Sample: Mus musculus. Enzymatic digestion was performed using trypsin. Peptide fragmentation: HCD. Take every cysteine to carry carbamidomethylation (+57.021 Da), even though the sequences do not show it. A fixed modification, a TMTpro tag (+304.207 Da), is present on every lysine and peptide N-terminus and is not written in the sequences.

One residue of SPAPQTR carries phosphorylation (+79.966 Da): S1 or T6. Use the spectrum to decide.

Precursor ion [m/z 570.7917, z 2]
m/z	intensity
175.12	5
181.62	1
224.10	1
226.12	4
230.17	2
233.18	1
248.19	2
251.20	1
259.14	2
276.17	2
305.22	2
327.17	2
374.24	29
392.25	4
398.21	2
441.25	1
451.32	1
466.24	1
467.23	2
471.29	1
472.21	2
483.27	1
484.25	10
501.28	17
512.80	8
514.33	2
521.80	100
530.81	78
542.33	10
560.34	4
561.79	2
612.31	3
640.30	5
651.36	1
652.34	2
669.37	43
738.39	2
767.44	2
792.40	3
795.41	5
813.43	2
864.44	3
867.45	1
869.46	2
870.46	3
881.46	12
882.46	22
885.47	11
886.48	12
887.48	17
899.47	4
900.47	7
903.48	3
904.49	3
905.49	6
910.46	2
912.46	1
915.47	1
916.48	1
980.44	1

The observation of y4 at 501.28, b3 at 640.30 and y6 at 669.37 is consistent with S1 and inconsistent with T6. Site assignment: S1 (S(ph)PAPQTR).

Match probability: 99%
Explained peaks:
521.80 → precursor-H3PO4 2+
669.37 → y6
501.28 → y4
484.25 → y4-NH3
542.33 → b3-H3PO4
640.30 → b3
175.12 → y1
226.12 → int. PQ
612.31 → a3
561.79 → precursor-H2O 2+
305.22 → whole tag
327.17 → int. PQT
652.34 → y6-NH3
259.14 → y2-NH3
276.17 → y2
472.21 → b1
767.44 → b5-H3PO4
651.36 → y6-H2O
471.29 → b2-H3PO4
483.27 → y4-H2O